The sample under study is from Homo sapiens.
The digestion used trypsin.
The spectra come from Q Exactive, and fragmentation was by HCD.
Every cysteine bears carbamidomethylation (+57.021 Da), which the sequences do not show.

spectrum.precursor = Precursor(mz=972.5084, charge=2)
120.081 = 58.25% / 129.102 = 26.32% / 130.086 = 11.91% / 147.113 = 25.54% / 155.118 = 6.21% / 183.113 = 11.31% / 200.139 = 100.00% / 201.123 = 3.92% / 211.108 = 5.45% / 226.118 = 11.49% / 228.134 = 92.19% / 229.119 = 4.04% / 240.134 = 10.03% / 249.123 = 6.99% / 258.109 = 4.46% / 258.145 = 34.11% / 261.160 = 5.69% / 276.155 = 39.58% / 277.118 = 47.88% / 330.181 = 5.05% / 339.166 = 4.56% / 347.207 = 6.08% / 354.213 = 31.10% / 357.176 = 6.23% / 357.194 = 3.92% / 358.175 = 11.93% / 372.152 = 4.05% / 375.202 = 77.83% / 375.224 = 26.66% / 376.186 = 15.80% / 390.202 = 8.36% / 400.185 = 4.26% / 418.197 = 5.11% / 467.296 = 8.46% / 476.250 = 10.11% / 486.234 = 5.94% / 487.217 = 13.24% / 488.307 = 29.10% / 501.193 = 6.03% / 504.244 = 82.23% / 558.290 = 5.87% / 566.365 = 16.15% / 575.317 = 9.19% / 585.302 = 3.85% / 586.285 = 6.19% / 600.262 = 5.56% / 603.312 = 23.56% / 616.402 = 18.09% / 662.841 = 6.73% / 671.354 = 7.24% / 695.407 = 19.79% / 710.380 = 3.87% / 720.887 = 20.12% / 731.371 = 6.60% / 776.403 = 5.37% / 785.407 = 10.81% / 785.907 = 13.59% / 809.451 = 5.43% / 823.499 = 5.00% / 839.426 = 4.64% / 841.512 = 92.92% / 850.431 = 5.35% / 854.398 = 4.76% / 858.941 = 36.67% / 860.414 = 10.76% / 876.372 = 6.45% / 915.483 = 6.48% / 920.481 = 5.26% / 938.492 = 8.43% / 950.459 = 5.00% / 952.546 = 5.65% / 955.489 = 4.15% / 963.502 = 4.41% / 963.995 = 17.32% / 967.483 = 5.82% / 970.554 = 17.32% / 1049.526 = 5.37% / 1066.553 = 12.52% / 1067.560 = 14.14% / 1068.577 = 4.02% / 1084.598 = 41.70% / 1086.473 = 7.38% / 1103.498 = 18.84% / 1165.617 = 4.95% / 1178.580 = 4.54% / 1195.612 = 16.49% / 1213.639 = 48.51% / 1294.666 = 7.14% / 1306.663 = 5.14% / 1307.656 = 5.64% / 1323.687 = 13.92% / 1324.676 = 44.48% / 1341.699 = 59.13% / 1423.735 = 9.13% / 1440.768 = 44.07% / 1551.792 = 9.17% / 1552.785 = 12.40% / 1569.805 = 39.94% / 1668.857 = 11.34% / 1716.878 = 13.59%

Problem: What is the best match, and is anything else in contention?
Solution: NLFEVQENEPQKLVEK
Confidence: firm

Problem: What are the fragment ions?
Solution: 147.113 = y1, 276.155 = y2, 375.224 = y3, 488.307 = y4, 616.402 = y5, 841.512 = y7, 970.554 = y8, 1084.598 = y9, 1213.639 = y10, 1341.699 = y11, 671.354 = y11(2+), 1440.768 = y12, 720.887 = y12(2+), 1716.878 = y14, 858.941 = y14(2+), 915.483 = y15(2+), 228.134 = b2, 375.202 = b3, 504.244 = b4, 603.312 = b5, 731.371 = b6, 860.414 = b7, 1103.498 = b9, 1668.857 = b14, 129.102 = y1-18, 130.086 = y1-17, 258.145 = y2-18, 823.499 = y7-18, 952.546 = y8-18, 1323.687 = y11-18, 1324.676 = y11-17, 662.841 = y11-17(2+), 1423.735 = y12-17, 850.431 = y14-17(2+), 211.108 = b2-17, 357.194 = b3-18, 358.175 = b3-17, 486.234 = b4-18, 487.217 = b4-17, 585.302 = b5-18, 586.285 = b5-17, 1086.473 = b9-17, 200.139 = a2, 347.207 = a3, 476.250 = a4, 575.317 = a5, 963.502 = parent-18(2+), 963.995 = parent-17(2+), 201.123 = internal EV-28, 226.118 = internal PQ, 229.119 = internal EV, 249.123 = internal FE-28, 258.109 = internal QE, 261.160 = internal LF, 277.118 = internal FE, 339.166 = internal EVQ-18, 354.213 = internal PQK, 357.176 = internal EVQ, 372.152 = internal QEN, 376.186 = internal FEV, 390.202 = internal LFE, 467.296 = internal PQKL, 501.193 = internal QENE, 566.365 = internal PQKLV, 695.407 = internal PQKLVE, 120.081 = immonium F

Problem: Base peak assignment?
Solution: The ion observed at m/z 200.139 is a2. It represents the first 2 residues (NL), charge 1+, minus CO.